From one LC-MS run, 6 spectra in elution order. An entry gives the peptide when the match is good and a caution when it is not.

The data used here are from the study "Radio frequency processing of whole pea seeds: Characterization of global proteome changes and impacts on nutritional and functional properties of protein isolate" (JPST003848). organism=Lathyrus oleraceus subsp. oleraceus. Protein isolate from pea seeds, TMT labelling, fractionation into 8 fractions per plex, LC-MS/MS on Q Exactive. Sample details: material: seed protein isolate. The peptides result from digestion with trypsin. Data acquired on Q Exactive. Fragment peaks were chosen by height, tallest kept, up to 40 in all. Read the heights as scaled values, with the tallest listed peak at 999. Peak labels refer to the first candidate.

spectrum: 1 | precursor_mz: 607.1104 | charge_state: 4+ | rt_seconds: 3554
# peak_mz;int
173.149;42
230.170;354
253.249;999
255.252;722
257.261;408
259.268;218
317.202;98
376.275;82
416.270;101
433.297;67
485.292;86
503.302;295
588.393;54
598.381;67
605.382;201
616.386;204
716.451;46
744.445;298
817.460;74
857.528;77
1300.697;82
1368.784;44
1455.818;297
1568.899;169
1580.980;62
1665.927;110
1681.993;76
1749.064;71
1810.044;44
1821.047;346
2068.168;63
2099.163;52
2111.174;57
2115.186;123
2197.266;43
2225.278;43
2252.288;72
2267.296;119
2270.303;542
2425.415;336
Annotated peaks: 376.28: y1, 433.30: y2, 605.38: y4, 1368.78: y9, 1455.82: y10, 1568.90: y11, 1681.99: y12, 1810.04: y13, 317.20: b1, 416.27: b2, 503.30: b3, 616.39: b4, 744.45: b5, 857.53: b6, 1821.05: b13, 485.29: b3-H2O, 598.38: b4-H2O, 588.39: a4, 716.45: a5, 2425.42: precursor, 230.17: intact tag
Likeliest peptide: (+229.16)-SVSLQLISATK(+229.16)PDATGK(+229.16) with a sodium ion in place of a proton (+21.982 Da); the site is not settled
ID confidence: highly likely
Other candidates: -

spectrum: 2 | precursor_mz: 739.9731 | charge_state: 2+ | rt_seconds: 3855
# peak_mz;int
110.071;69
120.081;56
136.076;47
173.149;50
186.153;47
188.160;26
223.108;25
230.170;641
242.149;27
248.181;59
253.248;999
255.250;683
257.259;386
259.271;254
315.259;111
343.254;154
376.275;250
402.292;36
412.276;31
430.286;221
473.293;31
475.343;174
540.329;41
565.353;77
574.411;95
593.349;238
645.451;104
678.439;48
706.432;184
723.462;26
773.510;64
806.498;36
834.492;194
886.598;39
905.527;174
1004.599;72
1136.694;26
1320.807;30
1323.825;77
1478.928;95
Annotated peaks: 376.28: y1, 475.34: y2, 773.51: y5, 886.60: y6, 1136.69: y8, 343.25: b1, 430.29: b2, 593.35: b3, 706.43: b4, 1004.60: b7, 412.28: b2-H2O, 315.26: a1, 402.29: a2, 565.35: a3, 678.44: a4, 1478.93: precursor, 136.08: immonium Y, 230.17: intact tag
Likeliest peptide: (+229.16)-ISYINAIVK(+229.16)
ID confidence: more likely than not
Other candidates: -

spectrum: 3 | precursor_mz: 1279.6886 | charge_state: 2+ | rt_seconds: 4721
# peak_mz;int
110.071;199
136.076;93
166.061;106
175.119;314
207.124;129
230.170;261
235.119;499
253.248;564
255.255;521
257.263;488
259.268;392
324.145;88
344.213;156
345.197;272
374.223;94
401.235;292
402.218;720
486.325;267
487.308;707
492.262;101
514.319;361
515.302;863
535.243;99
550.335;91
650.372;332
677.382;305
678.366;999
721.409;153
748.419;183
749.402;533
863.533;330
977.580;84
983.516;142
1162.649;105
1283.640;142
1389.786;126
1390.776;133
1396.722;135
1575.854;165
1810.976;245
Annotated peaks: 175.12: y1, 550.34: y4, 863.53: y7, 977.58: y8, 1162.65: y10, 1389.79: y12, 1575.85: y13, 345.20: b1, 402.22: b2, 515.30: b3, 678.37: b4, 749.40: b5, 983.52: b7, 1283.64: b9, 1396.72: b10, 374.22: a2, 487.31: a3, 650.37: a4, 721.41: a5, 207.12: int(PH-CO), 235.12: int(PH), 324.15: int(HW), 535.24: int(PHWN), 110.07: immonium H, 136.08: immonium Y, 230.17: intact tag
Likeliest peptide: (+229.16)-N(+0.98)GIYAPHWNINANSLLYVIR
ID confidence: highly likely
Other candidates: -
PTMs: a TMT 6/10/11-plex tag on the N-terminus and deamidation on N1
Calculated mass: 2557.3644 Da
Precursor error: -0.7 ppm
Intensity explained: 65%
Bonds covered: 13 of 19
Order not fixed by the main ion series: P6-H7, N11-A12, S14-L16, Y17-I19

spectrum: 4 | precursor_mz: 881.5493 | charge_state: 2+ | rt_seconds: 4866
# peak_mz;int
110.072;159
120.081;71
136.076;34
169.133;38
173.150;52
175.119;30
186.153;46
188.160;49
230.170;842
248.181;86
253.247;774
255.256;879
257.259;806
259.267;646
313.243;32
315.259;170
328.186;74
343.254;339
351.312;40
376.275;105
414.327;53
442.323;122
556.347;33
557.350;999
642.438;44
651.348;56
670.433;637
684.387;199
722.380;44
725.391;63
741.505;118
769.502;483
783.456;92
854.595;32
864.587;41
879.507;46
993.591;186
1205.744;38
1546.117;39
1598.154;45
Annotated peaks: 376.28: y1, 684.39: y5, 783.46: y6, 993.59: y8, 1205.74: y10, 343.25: b1, 442.32: b2, 557.35: b3, 670.43: b4, 769.50: b5, 315.26: a1, 414.33: a2, 642.44: a4, 741.51: a5, 328.19: int(VDL), 230.17: intact tag
Likeliest peptide: (+229.16)-LVDLVIPVN(-17.03)GPGK(+229.16)
ID confidence: more likely than not
Other candidates: -

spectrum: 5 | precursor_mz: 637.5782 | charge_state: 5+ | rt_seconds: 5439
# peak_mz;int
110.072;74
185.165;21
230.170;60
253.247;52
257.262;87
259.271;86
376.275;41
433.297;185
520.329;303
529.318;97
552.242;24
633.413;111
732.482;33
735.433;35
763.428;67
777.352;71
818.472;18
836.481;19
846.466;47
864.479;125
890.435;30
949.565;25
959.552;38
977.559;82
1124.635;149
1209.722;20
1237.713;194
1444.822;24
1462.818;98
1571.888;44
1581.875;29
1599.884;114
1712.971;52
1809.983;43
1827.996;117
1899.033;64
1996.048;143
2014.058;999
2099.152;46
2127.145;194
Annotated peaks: 376.28: y1, 433.30: y2, 520.33: y3, 633.41: y4, 732.48: y5, 529.32: b2, 763.43: b4, 864.48: b5, 977.56: b6, 1124.64: b7, 1237.71: b8, 1462.82: b10, 1599.88: b11, 1712.97: b12, 1828.00: b13, 1899.03: b14, 2014.06: b15, 2127.15: b16, 846.47: b5-H2O, 959.55: b6-H2O, 1444.82: b10-H2O, 1581.88: b11-H2O, 1809.98: b13-H2O, 1996.05: b15-H2O, 735.43: a4, 836.48: a5, 949.57: a6, 1209.72: a8, 1571.89: a11, 2099.15: a16, 110.07: immonium H, 230.17: intact tag
Likeliest peptide: (+229.16)-AK(+100.02)PHTIFLPQHIDADLILVVLSGK(+229.16)
ID confidence: highly likely
Other candidates: -
PTMs: a TMT 6/10/11-plex tag on the N-terminus, succinylation on K2 and a TMT 6/10/11-plex tag on K24
Calculated mass: 3182.8473 Da
Precursor error: +2.3 ppm
Intensity explained: 90%
Bonds covered: 18 of 23
Order not fixed by the main ion series: A1-K2, P3-H4, P9-Q10, I17-V19

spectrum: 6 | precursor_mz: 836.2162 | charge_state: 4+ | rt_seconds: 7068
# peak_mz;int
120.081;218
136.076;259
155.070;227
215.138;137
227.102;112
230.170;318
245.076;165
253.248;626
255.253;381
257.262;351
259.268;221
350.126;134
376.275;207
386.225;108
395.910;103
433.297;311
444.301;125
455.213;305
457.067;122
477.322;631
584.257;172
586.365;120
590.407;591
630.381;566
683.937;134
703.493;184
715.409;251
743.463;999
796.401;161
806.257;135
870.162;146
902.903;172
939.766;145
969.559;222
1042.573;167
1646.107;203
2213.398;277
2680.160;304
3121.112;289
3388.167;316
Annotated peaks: 376.28: y1, 477.32: y2, 590.41: y3, 703.49: y4, 444.30: b2, 630.38: b3, 743.46: b4, 969.56: b6, 455.21: int(PELD), 584.26: int(PELDE), 120.08: immonium F, 136.08: immonium Y, 230.17: intact tag
Likeliest peptide: (+229.16)-LTWLPELDELVSLTLMEFDYLITK(+229.16) via the M+1 peak
ID confidence: highly likely
Other candidates: -
PTMs: a TMT 6/10/11-plex tag on the N-terminus and a TMT 6/10/11-plex tag on K24
Calculated mass: 3339.8334 Da
Intensity explained: 45%
Bonds covered: 8 of 23
Order not fixed by the main ion series: L1-T2, P5-E6, L7-Y20